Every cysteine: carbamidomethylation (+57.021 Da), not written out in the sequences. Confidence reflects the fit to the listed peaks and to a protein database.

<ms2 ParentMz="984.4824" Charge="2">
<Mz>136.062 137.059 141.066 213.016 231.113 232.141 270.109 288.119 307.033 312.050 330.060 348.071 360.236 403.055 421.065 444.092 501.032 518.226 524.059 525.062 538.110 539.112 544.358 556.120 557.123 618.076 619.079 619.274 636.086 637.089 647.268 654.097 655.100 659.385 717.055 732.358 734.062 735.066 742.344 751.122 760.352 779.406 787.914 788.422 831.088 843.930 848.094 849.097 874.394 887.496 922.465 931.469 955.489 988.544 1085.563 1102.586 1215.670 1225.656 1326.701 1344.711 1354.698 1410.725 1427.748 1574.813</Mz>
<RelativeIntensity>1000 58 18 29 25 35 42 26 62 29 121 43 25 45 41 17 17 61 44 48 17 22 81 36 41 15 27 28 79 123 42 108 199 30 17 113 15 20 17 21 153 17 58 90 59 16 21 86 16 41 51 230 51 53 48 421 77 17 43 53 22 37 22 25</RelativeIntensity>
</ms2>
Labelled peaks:
  232.141 y2
  360.236 y3
  544.358 y5
  659.385 y6
  788.422 y7
  887.496 y8
  988.544 y9
  1085.563 y10-17
  1102.586 y10
  1215.670 y11
  1326.701 y12-18
  1344.711 y12
  1427.748 y13-64
  1574.813 y14-64
Candidate: (ac)-GTEFM(ox)EINTVEDAIKGR
Confidence in the match: 90%
Alternatives: none in contention
Modifications: acetylation on the N-terminus and oxidation on M5
Elemental formula: C83H134N22O31S
Mass error: +10.0 ppm
Intensity explained: 23%
Bond coverage: 10 of 16
Observed mass: 1966.950 Da
Residues the ladder does not order: G1-M5, A13-I14, G16-R17

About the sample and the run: The sample material stems from Borreliella burgdorferi. Conditions of this sample: run type: fraction series; strain: B31-5A4; extract: total proteome, high pH reversed-phase fractionation; fraction: fraction 1.